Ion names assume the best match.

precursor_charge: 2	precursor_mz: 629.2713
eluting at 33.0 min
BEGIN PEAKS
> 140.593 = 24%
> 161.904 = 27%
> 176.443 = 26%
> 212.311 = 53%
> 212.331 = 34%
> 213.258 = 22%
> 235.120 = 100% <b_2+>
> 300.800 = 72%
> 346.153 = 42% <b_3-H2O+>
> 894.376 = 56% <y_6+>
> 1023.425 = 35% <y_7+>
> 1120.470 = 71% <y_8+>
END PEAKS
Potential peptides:
1) HPEYQ[-17.0265]ERC[+57.0215]R [0.35]
2) anything else [0.65]
Measured neutral mass: 1256.528 Da

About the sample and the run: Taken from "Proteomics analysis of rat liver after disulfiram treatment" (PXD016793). Taxon: Rattus norvegicus. Sample details: strain: Sprague-Dawley; material: liver; treatment: disulfiram; dose: 100 mg/kg body weight; medium: standard diet; time: 12 weeks. The digestion used trypsin. Fragment spectra were generated by HCD and measured on Q Exactive.